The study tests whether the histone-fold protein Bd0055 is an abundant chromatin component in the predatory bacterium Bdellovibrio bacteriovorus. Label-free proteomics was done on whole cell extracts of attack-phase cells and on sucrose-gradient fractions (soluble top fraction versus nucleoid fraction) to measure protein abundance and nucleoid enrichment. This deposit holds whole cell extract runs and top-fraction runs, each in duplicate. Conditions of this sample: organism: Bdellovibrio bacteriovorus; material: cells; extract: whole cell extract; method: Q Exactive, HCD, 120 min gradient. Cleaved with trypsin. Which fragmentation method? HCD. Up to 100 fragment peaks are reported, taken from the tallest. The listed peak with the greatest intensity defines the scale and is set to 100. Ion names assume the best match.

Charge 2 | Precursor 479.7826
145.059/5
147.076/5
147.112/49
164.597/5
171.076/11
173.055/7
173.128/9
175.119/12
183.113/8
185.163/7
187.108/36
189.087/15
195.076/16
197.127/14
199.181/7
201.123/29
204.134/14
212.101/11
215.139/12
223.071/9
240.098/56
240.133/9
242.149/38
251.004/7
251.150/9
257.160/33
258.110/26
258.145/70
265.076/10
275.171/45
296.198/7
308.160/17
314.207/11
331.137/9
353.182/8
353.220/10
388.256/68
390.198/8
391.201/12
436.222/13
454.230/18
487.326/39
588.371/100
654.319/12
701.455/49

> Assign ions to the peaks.
147.11 (y1 +K), 275.17 (y2 +Q), 388.26 (y3 +I), 487.33 (y4 +V), 588.37 (y5 +T), 701.46 (y6 +I), 258.11 (b2 +EQ), 257.16 (y2-H2O), 258.15 (y2-NH3), 240.10 (b2-H2O), 353.18 (b3-H2O), 454.23 (b4-H2O), 173.13 (TV-CO internal), 183.11 (TV-H2O internal), 197.13 (IT-H2O internal), 201.12 (TV internal), 215.14 (IT internal), 242.15 (QI internal), 296.20 (ITV-H2O internal), 314.21 (ITV internal)

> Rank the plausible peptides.
EQITVIQK (99%)

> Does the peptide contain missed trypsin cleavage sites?
Missed cleavages: none.

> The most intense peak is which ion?
Assignment for m/z 588.371: y5, i.e. the last 5 residues (TVIQK), charge 1+.

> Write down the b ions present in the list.
b2.